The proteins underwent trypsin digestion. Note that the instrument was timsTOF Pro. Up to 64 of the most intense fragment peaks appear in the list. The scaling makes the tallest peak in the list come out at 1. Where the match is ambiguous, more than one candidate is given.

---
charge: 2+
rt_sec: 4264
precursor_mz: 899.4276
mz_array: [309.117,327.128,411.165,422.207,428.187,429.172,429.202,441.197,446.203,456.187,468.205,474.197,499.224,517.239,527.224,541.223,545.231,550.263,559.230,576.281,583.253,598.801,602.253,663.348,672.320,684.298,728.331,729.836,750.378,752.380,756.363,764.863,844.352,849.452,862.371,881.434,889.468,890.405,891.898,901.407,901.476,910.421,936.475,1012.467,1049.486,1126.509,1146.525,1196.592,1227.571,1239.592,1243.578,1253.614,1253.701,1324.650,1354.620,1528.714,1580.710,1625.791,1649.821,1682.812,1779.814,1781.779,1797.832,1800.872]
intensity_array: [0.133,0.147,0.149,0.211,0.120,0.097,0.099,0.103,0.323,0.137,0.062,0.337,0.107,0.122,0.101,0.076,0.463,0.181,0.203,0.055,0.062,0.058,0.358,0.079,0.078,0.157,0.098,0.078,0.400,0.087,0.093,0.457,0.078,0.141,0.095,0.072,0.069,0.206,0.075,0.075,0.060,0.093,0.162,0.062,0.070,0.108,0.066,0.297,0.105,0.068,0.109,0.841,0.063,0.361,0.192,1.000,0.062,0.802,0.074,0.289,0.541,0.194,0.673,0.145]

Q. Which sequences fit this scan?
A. DGPGFAGPYSVSLQGMSK, 99%

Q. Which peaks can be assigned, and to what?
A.
- y12, 1253.61
- y16, 1625.79
- precursor, 1797.83
- b6, 545.23
- y15++, 764.86
- y7, 750.38
- y13, 1324.65
- b7, 602.25
- b5, 474.20
- a5, 446.20
- y11, 1196.59
- y17, 1682.81
- y4, 422.21
- y5, 550.26
- y9, 936.48
- b4, 327.13
- y8, 849.45
- b5-H2O, 456.19
- b4-H2O, 309.12
- a6, 517.24
- b6-H2O, 527.22
- b9, 862.37
- y15-NH3++, 756.36
- y6, 663.35
- b9-H2O, 844.35
- y11++, 598.80

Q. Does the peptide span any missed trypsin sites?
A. The peptide contains none.

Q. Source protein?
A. Cadherin domain-containing protein (A0A8C9ZDM0, Sander lucioperca), residues 493 to 510.

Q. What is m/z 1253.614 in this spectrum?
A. At m/z 1253.614 the ion is y12, which denotes the last 12 residues (GPYSVSLQGMSK), charge 1+.